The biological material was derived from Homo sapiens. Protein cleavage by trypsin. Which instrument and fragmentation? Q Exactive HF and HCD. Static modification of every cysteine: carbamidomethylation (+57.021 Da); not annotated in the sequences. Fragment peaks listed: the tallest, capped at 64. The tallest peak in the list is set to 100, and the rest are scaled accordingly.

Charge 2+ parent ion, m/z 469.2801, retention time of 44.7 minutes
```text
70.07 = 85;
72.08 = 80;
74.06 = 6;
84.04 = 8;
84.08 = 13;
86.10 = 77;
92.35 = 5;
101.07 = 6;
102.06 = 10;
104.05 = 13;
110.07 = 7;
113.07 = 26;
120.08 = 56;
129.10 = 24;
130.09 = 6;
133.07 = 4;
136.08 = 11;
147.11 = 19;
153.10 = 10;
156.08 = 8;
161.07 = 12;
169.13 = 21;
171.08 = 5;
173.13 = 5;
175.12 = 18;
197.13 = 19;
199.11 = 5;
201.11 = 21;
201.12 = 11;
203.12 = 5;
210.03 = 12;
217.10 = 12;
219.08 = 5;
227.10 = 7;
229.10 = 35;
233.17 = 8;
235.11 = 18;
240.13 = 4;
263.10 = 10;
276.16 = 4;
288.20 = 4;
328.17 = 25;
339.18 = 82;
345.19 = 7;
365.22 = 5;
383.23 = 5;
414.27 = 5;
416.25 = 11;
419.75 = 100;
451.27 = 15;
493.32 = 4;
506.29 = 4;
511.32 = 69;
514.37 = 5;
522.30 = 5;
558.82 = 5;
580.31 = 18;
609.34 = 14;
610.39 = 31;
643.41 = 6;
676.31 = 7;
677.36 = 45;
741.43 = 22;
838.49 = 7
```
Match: VPMVPPGIK, probability 99%
Modified residues: none
Molecular formula: C44H76N10O10S
Calculated mass: 936.5467 Da
Error: -1.1 ppm
Intensity explained: 56%
Measured neutral mass: 936.546 Da
Cleavage: one end was not made by the enzyme
Order not shown by the fragments: P6-I8
Annotation:
```text
70.07 = 85 immonium P;
72.08 = 80 immonium V;
74.06 = 6 unknown;
84.04 = 8 unknown;
84.08 = 13 immonium K-NH3;
86.10 = 77 immonium L/I;
92.35 = 5 unknown;
101.07 = 6 unknown;
102.06 = 10 unknown;
104.05 = 13 immonium M;
110.07 = 7 unknown;
113.07 = 26 unknown;
120.08 = 56 unknown;
129.10 = 24 y1-H2O;
130.09 = 6 y1-NH3;
133.07 = 4 unknown;
136.08 = 11 unknown;
147.11 = 19 y1;
153.10 = 10 unknown;
156.08 = 8 unknown;
161.07 = 12 unknown;
169.13 = 21 a2;
171.08 = 5 unknown;
173.13 = 5 unknown;
175.12 = 18 unknown;
197.13 = 19 b2;
199.11 = 5 unknown;
201.11 = 21 internal PM-CO;
201.12 = 11 unknown;
203.12 = 5 unknown;
210.03 = 12 unknown;
217.10 = 12 unknown;
219.08 = 5 unknown;
227.10 = 7 unknown;
229.10 = 35 internal PM;
233.17 = 8 unknown;
235.11 = 18 unknown;
240.13 = 4 unknown;
263.10 = 10 unknown;
276.16 = 4 unknown;
288.20 = 4 unknown;
328.17 = 25 b3;
339.18 = 82 unknown;
345.19 = 7 unknown;
365.22 = 5 internal PPGI;
383.23 = 5 unknown;
414.27 = 5 y4;
416.25 = 11 unknown;
419.75 = 100 y8^2+;
451.27 = 15 unknown;
493.32 = 4 unknown;
506.29 = 4 unknown;
511.32 = 69 y5;
514.37 = 5 unknown;
522.30 = 5 unknown;
558.82 = 5 unknown;
580.31 = 18 unknown;
609.34 = 14 unknown;
610.39 = 31 y6;
643.41 = 6 unknown;
676.31 = 7 unknown;
677.36 = 45 unknown;
741.43 = 22 y7;
838.49 = 7 y8
```